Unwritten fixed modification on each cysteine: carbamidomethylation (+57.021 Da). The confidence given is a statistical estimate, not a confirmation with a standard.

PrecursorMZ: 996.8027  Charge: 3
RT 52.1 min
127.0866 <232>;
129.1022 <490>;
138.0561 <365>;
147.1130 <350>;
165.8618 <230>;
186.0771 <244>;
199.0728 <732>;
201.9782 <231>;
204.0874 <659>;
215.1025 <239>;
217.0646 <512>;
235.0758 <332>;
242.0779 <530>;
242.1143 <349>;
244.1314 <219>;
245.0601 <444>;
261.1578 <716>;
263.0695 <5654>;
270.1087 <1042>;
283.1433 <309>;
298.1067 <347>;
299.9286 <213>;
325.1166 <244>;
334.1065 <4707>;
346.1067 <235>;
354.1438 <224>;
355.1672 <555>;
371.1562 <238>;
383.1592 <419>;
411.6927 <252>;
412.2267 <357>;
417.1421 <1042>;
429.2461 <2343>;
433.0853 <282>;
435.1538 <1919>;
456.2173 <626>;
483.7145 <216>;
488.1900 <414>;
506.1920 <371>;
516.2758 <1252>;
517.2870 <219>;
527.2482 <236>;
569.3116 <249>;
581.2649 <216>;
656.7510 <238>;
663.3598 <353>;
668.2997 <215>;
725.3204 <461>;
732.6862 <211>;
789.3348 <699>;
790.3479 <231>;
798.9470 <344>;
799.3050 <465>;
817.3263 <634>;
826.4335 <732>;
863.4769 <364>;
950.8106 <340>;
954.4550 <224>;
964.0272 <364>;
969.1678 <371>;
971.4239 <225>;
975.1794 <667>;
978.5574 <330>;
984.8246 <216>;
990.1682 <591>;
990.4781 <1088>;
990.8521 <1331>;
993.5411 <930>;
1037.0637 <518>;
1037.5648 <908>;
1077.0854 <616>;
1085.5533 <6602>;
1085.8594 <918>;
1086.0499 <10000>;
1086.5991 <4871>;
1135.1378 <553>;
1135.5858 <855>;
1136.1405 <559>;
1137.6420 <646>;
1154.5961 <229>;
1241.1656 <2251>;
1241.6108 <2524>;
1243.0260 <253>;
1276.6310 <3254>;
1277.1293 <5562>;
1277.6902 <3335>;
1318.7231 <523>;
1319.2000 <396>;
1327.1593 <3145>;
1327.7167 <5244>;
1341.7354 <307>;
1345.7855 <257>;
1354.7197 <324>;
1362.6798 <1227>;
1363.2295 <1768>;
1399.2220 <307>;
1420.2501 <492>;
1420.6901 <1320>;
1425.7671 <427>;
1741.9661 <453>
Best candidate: MDATAN(+0.98)DVPSPYEVRGFPTIYFSPANK
Estimated confidence: weak, 55%
Next best: MDATANDVPSPYEVRGFPTIYFSPANK as its M+1 isotope (very weak, 5%)
A deamidated peptide is hard to tell from a heavier isotope of the unmodified one.
Annotated peaks under the best match: 129.1022 [y1-H2O]; 147.1130 [y1]; 244.1314 [y2-NH3]; 261.1578 [y2]; 412.2267 [y4-NH3]; 429.2461 [y4]; 516.2758 [y5]; 569.3116 [y10 2+]; 1085.5533 [y19 2+]; 1086.0499 [y19 2+ isotope]; 1241.6108 [y22-NH3 2+]; 1276.6310 [y23-H2O 2+]; 1277.1293 [y23-NH3 2+]; 1327.1593 [y24-H2O 2+]; 1362.6798 [y25-H2O 2+]; 1420.6901 [y26-NH3 2+]

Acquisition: The sample originates from Homo sapiens. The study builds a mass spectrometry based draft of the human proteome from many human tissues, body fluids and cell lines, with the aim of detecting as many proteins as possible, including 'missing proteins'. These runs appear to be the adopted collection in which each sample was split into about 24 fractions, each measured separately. Proteins were subjected to digestion with trypsin. Fragmentation type: HCD.